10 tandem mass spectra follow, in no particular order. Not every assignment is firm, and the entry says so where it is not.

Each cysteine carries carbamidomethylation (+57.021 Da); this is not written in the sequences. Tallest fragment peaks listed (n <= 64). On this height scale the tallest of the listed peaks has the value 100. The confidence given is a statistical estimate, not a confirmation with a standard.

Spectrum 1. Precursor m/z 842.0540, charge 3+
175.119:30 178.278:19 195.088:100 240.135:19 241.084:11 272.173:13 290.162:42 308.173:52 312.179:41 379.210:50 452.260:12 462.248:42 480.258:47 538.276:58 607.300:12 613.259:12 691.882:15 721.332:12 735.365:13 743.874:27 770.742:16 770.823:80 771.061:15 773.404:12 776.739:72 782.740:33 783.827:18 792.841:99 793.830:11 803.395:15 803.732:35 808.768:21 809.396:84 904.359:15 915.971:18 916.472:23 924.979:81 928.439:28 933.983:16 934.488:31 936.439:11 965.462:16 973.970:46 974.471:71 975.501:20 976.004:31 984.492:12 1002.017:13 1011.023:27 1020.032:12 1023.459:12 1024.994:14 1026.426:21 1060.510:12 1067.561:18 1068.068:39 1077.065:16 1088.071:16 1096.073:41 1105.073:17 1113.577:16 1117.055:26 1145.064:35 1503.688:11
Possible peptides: none found

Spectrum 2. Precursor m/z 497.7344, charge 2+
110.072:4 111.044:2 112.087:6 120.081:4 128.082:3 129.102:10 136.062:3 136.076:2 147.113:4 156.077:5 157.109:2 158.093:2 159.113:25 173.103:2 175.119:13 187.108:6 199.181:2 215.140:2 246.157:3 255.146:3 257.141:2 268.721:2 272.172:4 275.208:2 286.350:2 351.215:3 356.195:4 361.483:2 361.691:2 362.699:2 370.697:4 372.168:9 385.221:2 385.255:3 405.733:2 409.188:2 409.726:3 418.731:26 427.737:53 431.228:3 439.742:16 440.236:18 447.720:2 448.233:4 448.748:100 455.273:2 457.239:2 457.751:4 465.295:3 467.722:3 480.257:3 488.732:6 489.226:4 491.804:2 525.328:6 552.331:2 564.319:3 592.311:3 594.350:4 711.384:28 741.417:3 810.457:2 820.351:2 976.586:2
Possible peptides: unidentified

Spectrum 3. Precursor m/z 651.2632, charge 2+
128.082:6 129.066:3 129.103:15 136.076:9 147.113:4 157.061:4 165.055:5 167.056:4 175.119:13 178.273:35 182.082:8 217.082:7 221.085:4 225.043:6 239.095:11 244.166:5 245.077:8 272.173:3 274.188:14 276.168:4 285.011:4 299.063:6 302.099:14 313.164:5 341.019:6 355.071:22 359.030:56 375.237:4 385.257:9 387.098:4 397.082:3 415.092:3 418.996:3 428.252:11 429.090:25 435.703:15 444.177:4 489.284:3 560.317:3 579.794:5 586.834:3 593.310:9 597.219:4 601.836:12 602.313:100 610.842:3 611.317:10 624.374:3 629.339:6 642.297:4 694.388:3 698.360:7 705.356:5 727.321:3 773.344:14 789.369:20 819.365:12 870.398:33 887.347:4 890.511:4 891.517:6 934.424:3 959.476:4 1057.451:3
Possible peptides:
#1 DEGLCS(ph)ANVTR (0.99)
Monoisotopic mass: 1300.5119 Da
Intensity explained: 16%
Bond coverage: 9 of 10
Peak assignments:
128.082 6 unknown
129.066 3 unknown
129.103 15 unknown
136.076 9 unknown
147.113 4 unknown
157.061 4 unknown
165.055 5 unknown
167.056 4 unknown
175.119 13 y1
178.273 35 unknown
182.082 8 unknown
217.082 7 a2
221.085 4 unknown
225.043 6 unknown
239.095 11 unknown
244.166 5 unknown
245.077 8 b2
272.173 3 unknown
274.188 14 unknown
276.168 4 y2
285.011 4 unknown
299.063 6 unknown
302.099 14 b3
313.164 5 unknown
341.019 6 unknown
355.071 22 unknown
359.030 56 unknown
375.237 4 y3
385.257 9 unknown
387.098 4 unknown
397.082 3 unknown
415.092 3 unknown
418.996 3 unknown
428.252 11 unknown
429.090 25 unknown
435.703 15 unknown
444.177 4 y7²⁺
489.284 3 y4
560.317 3 y5
579.794 5 unknown
586.834 3 unknown
593.310 9 unknown
597.219 4 unknown
601.836 12 unknown
602.313 100 unknown
610.842 3 unknown
611.317 10 unknown
624.374 3 unknown
629.339 6 y6-H3PO4
642.297 4 unknown
694.388 3 unknown
698.360 7 unknown
705.356 5 unknown
727.321 3 y6
773.344 14 unknown
789.369 20 y7-H3PO4
819.365 12 unknown
870.398 33 unknown
887.347 4 y7
890.511 4 unknown
891.517 6 unknown
934.424 3 unknown
959.476 4 y9-H3PO4
1057.451 3 y9

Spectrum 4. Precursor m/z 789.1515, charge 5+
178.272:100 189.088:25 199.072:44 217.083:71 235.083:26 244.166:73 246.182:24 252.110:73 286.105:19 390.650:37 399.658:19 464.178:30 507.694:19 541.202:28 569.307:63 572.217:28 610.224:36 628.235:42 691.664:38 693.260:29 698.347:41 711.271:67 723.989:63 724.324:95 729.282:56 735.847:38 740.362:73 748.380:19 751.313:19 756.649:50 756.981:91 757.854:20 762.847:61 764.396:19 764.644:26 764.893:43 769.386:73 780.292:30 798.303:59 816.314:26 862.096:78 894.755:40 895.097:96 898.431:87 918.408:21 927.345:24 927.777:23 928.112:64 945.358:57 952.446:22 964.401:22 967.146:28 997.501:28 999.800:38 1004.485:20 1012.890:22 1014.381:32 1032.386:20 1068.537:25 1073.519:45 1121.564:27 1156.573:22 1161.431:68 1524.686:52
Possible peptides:
#1 NHSDSSTSESEVSSVS(ph)PLKNKHPDEDAVEAEGHEVK (0.60)
#2 NHSDSSTSESEVSS(ph)VSPLKNKHPDEDAVEAEGHEVK (0.20)
#3 NHSDSSTSESEVS(ph)SVSPLKNKHPDEDAVEAEGHEVK (0.15)
The doubt is over which residue is modified.
Peak assignments, taking the likeliest candidate:
178.272 100 unknown
189.088 25 int. ST
199.072 44 int. SE-H2O
217.083 71 int. SE
235.083 26 b2-NH3
244.166 73 unknown
246.182 24 y2
252.110 73 b2
286.105 19 unknown
390.650 37 unknown
399.658 19 b8-H2O²⁺
464.178 30 b9-H2O²⁺
507.694 19 b10-H2O²⁺
541.202 28 b5
569.307 63 y5
572.217 28 b11-H2O²⁺
610.224 36 b6-H2O
628.235 42 b6
691.664 38 unknown
693.260 29 unknown
698.347 41 y6
711.271 67 b7-H2O
723.989 63 unknown
724.324 95 unknown
729.282 56 b7
735.847 38 unknown
740.362 73 unknown
748.380 19 unknown
751.313 19 unknown
756.649 50 unknown
756.981 91 unknown
757.854 20 unknown
762.847 61 y14²⁺
764.396 19 unknown
764.644 26 unknown
764.893 43 unknown
769.386 73 y7
780.292 30 unknown
798.303 59 b8-H2O
816.314 26 b8
862.096 78 unknown
894.755 40 y24³⁺
895.097 96 y24³⁺ iso1
898.431 87 y8
918.408 21 unknown
927.345 24 b9-H2O
927.777 23 y25³⁺
928.112 64 y25³⁺ iso1
945.358 57 b9
952.446 22 y17²⁺
964.401 22 unknown
967.146 28 unknown
997.501 28 y9
999.800 38 y27³⁺
1004.485 20 unknown
1012.890 22 unknown
1014.381 32 b10-H2O
1032.386 20 b10
1068.537 25 y10
1073.519 45 unknown
1121.564 27 y20²⁺
1156.573 22 unknown
1161.431 68 b11
1524.686 52 y14

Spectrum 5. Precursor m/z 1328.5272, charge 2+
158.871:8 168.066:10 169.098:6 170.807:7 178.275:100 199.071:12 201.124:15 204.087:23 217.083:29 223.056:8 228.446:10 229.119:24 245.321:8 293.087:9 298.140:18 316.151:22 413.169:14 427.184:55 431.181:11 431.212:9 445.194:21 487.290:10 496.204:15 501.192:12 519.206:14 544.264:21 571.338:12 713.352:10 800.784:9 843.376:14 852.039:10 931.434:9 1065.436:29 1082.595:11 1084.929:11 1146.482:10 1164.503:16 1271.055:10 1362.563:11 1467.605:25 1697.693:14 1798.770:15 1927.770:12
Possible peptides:
#1 DLSEVSETTESTDVKDSSEASDSAS(ph) (0.65)
#2 DLSEVSETTESTDVKDSSEAS(ph)DSAS (0.10)
#3 DLSEVSETTESTDVKDSSEASDS(ph)AS (0.10)
#4 DLSEVSETTESTDVKDSS(ph)EASDSAS (0.05)
The doubt is over which residue is modified.
Peak assignments, taking the likeliest candidate:
158.871 8 unknown
168.066 10 unknown
169.098 6 unknown
170.807 7 unknown
178.275 100 unknown
199.071 12 int. SE-H2O
201.124 15 a2
204.087 23 unknown
217.083 29 int. SE
223.056 8 unknown
228.446 10 unknown
229.119 24 b2
245.321 8 unknown
293.087 9 unknown
298.140 18 b3-H2O
316.151 22 b3
413.169 14 unknown
427.184 55 b4-H2O
431.181 11 unknown
431.212 9 unknown
445.194 21 b4
487.290 10 unknown
496.204 15 unknown
501.192 12 unknown
519.206 14 y6-H3PO4
544.264 21 b5
571.338 12 unknown
713.352 10 unknown
800.784 9 unknown
843.376 14 b8-H2O
852.039 10 unknown
931.434 9 unknown
1065.436 29 y11-H3PO4
1082.595 11 unknown
1084.929 11 unknown
1146.482 10 unknown
1164.503 16 y12-H3PO4
1271.055 10 unknown
1362.563 11 unknown
1467.605 25 y15-H3PO4
1697.693 14 y17-H3PO4
1798.770 15 unknown
1927.770 12 unknown

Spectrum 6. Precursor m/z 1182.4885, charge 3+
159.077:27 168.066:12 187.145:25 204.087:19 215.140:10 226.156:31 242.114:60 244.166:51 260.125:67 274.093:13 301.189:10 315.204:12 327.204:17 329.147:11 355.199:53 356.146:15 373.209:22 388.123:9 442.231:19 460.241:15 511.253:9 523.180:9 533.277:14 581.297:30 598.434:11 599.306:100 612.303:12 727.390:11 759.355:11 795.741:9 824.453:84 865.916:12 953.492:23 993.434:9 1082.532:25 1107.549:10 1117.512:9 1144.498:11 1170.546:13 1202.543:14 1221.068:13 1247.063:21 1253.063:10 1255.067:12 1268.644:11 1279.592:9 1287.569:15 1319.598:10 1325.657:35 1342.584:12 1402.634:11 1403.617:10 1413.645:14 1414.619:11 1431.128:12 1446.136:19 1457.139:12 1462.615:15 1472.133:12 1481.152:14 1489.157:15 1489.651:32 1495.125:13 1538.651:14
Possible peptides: none found

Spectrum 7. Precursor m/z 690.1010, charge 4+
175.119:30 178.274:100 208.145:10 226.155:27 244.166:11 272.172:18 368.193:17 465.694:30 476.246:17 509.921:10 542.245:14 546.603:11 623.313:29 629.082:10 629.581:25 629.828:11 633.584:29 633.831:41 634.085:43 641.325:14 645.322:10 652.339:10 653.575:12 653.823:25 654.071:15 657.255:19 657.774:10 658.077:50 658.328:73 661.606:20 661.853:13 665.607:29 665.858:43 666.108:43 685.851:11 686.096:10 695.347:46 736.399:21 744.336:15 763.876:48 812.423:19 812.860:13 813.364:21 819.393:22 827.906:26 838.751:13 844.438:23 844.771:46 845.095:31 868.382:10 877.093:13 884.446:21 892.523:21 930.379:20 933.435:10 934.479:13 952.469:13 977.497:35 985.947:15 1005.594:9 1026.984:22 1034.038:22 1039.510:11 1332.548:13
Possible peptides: unidentified

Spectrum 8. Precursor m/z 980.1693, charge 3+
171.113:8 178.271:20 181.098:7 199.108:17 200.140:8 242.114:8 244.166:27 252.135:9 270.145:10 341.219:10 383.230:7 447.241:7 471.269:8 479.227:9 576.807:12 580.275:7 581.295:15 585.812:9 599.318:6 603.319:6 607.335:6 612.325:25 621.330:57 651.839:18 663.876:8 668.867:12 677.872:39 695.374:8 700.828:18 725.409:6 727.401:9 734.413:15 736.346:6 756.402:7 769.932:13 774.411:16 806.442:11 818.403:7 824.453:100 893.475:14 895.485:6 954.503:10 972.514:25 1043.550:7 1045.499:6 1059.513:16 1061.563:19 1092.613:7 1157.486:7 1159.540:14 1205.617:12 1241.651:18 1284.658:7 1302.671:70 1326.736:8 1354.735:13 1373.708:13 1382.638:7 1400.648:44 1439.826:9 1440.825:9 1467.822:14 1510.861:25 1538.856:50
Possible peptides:
#1 RKADTTTPTPTAILAPGSPAS(ph)PPGSLEPK (0.99)
Monoisotopic mass: 2937.4849 Da
Intensity explained: 85%
Bond coverage: 12 of 28
Peak assignments:
171.113 8 int. TP-CO
178.271 20 unknown
181.098 7 int. TP-H2O
199.108 17 int. TP
200.140 8 int. KA
242.114 8 int. PGS
244.166 27 y2
252.135 9 int. PPG
270.145 10 int. PTA
341.219 10 unknown
383.230 7 int. PTAI
447.241 7 y9-H3PO4²⁺
471.269 8 b4
479.227 9 unknown
576.807 12 b11-H2O²⁺
580.275 7 y11²⁺
581.295 15 int. PPGSLE
585.812 9 b11²⁺
599.318 6 unknown
603.319 6 y13-H3PO4²⁺
607.335 6 unknown
612.325 25 unknown
621.330 57 b12²⁺
651.839 18 y14-H3PO4²⁺
663.876 8 unknown
668.867 12 b13-H2O²⁺
677.872 39 b13²⁺
695.374 8 unknown
700.828 18 y14²⁺
725.409 6 b14-H2O²⁺
727.401 9 y7
734.413 15 b14²⁺
736.346 6 y15²⁺
756.402 7 b7-H2O
769.932 13 b15²⁺
774.411 16 b7
806.442 11 y8-H2O
818.403 7 unknown
824.453 100 y8
893.475 14 y9-H3PO4
895.485 6 unknown
954.503 10 b9-H2O
972.514 25 b9
1043.550 7 unknown
1045.499 6 unknown
1059.513 16 unknown
1061.563 19 y11-H3PO4
1092.613 7 unknown
1157.486 7 unknown
1159.540 14 y11
1205.617 12 y13-H3PO4
1241.651 18 b12
1284.658 7 unknown
1302.671 70 y14-H3PO4
1326.736 8 a13
1354.735 13 b13
1373.708 13 y15-H3PO4
1382.638 7 y14-H2O
1400.648 44 y14
1439.826 9 a14
1440.825 9 a14 iso1
1467.822 14 b14
1510.861 25 a15
1538.856 50 b15

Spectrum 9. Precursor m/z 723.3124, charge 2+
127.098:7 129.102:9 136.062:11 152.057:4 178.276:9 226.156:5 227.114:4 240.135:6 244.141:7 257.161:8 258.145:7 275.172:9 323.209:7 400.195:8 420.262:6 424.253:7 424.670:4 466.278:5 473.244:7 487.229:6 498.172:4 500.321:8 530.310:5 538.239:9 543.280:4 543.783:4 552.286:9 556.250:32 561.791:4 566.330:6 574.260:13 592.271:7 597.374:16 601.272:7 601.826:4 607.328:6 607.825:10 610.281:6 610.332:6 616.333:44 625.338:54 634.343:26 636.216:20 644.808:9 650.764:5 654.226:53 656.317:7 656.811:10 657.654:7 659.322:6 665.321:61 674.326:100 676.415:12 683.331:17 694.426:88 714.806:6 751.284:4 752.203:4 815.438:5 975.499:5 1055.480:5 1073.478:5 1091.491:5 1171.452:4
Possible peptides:
#1 SRSS(ph)SS(ph)PPPKQK (0.50)
#2 SRS(ph)SSS(ph)PPPKQK (0.35)
#3 SRSSS(ph)S(ph)PPPKQK (0.05)
The doubt is over which residue is modified.
Peak assignments, taking the likeliest candidate:
127.098 7 unknown
129.102 9 y1-H2O
136.062 11 unknown
152.057 4 unknown
178.276 9 unknown
226.156 5 int. PK
227.114 4 b2-NH3
240.135 6 unknown
244.141 7 b2
257.161 8 y2-H2O
258.145 7 y2-NH3
275.172 9 y2
323.209 7 int. PPK
400.195 8 b4-H3PO4
420.262 6 int. PPPK
424.253 7 unknown
424.670 4 b8-H3PO4²⁺
466.278 5 unknown
473.244 7 unknown
487.229 6 b5-H3PO4
498.172 4 b4
500.321 8 y4
530.310 5 unknown
538.239 9 unknown
543.280 4 unknown
543.783 4 unknown
552.286 9 unknown
556.250 32 unknown
561.791 4 unknown
566.330 6 unknown
574.260 13 unknown
592.271 7 unknown
597.374 16 y5
601.272 7 b11-H3PO4²⁺
601.826 4 unknown
607.328 6 unknown
607.825 10 unknown
610.281 6 unknown
610.332 6 unknown
616.333 44 unknown
625.338 54 unknown
634.343 26 unknown
636.216 20 unknown
644.808 9 unknown
650.764 5 unknown
654.226 53 b6-H3PO4
656.317 7 unknown
656.811 10 unknown
657.654 7 unknown
659.322 6 unknown
665.321 61 unknown
674.326 100 prec-H3PO4²⁺
676.415 12 unknown
683.331 17 unknown
694.426 88 y6
714.806 6 prec-NH3²⁺
751.284 4 b7-H3PO4
752.203 4 b6
815.438 5 unknown
975.499 5 unknown
1055.480 5 unknown
1073.478 5 b10-H3PO4
1091.491 5 unknown
1171.452 4 b10

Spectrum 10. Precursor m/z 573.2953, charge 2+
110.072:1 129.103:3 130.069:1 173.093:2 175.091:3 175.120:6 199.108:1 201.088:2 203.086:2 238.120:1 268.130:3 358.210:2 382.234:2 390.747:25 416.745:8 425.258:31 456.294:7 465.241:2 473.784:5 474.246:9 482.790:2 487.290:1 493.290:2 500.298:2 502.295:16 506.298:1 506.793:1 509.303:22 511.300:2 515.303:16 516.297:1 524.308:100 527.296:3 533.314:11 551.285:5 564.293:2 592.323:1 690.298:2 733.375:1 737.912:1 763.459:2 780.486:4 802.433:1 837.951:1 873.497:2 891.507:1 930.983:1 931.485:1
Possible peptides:
#1 TPS(ph)PARPALR (0.99)
Monoisotopic mass: 1144.5754 Da
Intensity explained: 64%
Bond coverage: 4 of 9
Peak assignments:
110.072 1 unknown
129.103 3 unknown
130.069 1 unknown
173.093 2 unknown
175.091 3 unknown
175.120 6 y1
199.108 1 b2
201.088 2 unknown
203.086 2 unknown
238.120 1 unknown
268.130 3 b3-H3PO4
358.210 2 unknown
382.234 2 y7-NH3²⁺
390.747 25 y7²⁺
416.745 8 unknown
425.258 31 y8-H3PO4²⁺
456.294 7 y4
465.241 2 y8-H2O²⁺
473.784 5 y9-H3PO4²⁺
474.246 9 y8²⁺
482.790 2 unknown
487.290 1 unknown
493.290 2 int. PARPA
500.298 2 unknown
502.295 16 unknown
506.298 1 unknown
506.793 1 unknown
509.303 22 unknown
511.300 2 unknown
515.303 16 unknown
516.297 1 unknown
524.308 100 prec-H3PO4²⁺
527.296 3 unknown
533.314 11 unknown
551.285 5 unknown
564.293 2 prec-H2O²⁺
592.323 1 b6-H3PO4
690.298 2 b6
733.375 1 unknown
737.912 1 unknown
763.459 2 y7-NH3
780.486 4 y7
802.433 1 unknown
837.951 1 unknown
873.497 2 b9-H3PO4
891.507 1 unknown
930.983 1 unknown
931.485 1 unknown

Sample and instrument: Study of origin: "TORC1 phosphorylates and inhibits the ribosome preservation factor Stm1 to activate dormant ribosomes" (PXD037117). Species listed for the study: Saccharomyces cerevisiae and Homo sapiens. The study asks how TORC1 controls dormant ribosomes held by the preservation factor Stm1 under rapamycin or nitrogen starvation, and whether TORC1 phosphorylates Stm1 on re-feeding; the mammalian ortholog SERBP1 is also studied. Instrument = Orbitrap Fusion Lumos.